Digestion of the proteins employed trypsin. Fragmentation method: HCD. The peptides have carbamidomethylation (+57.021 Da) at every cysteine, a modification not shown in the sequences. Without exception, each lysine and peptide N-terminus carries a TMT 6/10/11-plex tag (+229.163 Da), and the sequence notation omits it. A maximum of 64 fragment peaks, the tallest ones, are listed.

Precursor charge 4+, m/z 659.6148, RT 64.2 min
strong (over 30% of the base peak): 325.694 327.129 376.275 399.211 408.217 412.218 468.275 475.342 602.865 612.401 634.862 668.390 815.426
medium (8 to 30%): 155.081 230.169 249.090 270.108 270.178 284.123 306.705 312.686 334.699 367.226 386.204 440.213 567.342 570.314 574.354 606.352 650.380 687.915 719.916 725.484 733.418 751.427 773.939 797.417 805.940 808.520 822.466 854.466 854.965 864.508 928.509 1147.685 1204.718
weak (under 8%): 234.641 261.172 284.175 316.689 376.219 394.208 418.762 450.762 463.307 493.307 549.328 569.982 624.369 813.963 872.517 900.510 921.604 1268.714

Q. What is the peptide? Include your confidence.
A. HTVTM[+15.9949]IPGDGIGPELM[+15.9949]LHVK
ID confidence: 0.99

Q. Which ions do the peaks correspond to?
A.
376.28: y1
475.34: y2
612.40: y3
306.71: y3²⁺
725.48: y4
872.52: y5
493.31: y6²⁺
606.35: y8²⁺
1268.71: y9
634.86: y9²⁺
719.92: y11²⁺
805.94: y13²⁺
854.47: y14²⁺
569.98: y14³⁺
367.23: b1
468.28: b2
234.64: b2²⁺
567.34: b3
284.18: b3²⁺
668.39: b4
334.70: b4²⁺
815.43: b5
408.22: b5²⁺
928.51: b6
808.52: y5-CH4SO
921.60: y6-CH4SO
574.35: y8-CH4SO²⁺
1204.72: y9-CH4SO
602.87: y9-CH4SO²⁺
687.92: y11-CH4SO²⁺
773.94: y13-CH4SO²⁺
822.47: y14-CH4SO²⁺
549.33: b3-H2O
650.38: b4-H2O
325.69: b4-H2O²⁺
751.43: b5-CH4SO
797.42: b5-H2O
399.21: b5-H2O²⁺
864.51: b6-CH4SO
900.51: a6
155.08: PG internal
249.09: TM[+15.9949] internal
270.11: PGD internal
284.12: GPE internal
327.13: PGDG internal
440.21: PGDGI internal
230.17: whole tag
570.31: y14³⁺ M+1
854.97: y14²⁺ M+1

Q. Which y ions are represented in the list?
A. y1, y2, y3, y4, y5, y6, y8, y9, y11, y13 and y14.

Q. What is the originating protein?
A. Isocitrate dehydrogenase [NAD] subunit gamma, mitochondrial (IDH3G, P51553, Homo sapiens), residues 55 to 74 (not unique: other genes encoding it, 1).

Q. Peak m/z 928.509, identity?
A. At m/z 928.509 the ion is b6, which denotes the first 6 residues (HTVTMI), charge 1+.

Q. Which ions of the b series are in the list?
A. b1, b2, b3, b4, b5 and b6.